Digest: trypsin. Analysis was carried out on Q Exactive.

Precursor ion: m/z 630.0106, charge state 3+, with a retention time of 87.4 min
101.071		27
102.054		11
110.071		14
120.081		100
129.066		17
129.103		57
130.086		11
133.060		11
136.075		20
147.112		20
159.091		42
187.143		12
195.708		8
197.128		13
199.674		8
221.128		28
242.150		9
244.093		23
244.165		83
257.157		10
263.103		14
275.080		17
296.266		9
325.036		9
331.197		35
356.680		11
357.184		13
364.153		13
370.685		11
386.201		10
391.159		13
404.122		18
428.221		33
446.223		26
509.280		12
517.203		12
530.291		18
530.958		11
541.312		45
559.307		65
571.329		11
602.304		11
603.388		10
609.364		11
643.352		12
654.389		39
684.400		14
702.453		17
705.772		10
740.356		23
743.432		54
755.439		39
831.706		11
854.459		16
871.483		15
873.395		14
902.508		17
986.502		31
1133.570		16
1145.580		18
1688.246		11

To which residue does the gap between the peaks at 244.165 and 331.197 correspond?
The peaks are 87.032 apart, matching serine (S) with residue mass 87.032.

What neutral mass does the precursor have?
The m/z less the proton mass (1.00728), all multiplied by 3, is 1887.010 Da.

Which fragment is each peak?
imm. F 120.081; y2 244.165; y5 559.307; y1-H2O 129.103; y7 743.432; b5 541.312; b6 654.389; b7 755.439; y3 331.197; b4 428.221; y9 986.502; a2 101.071; y4 446.223; int(DQ) 244.093; y1 147.112; b10 1145.580; b2 129.066; b8 902.508; y8-NH3 854.459; y10 1133.570; y8 871.483; int(FD) 263.103; int(FDQ) 391.159; b9++ 509.280; y1-NH3 130.086; int(QL) 242.150

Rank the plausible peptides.
AGGK[+114.0429]ILTFDQLALDSPK
Match confidence: 99%

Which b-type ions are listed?
b2, b4, b5, b6, b7, b8, b9 and b10.

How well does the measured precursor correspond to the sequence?
The calculated m/z equals 630.0107; accordingly, the error equals -0.1 ppm.

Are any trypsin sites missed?
Count: 0.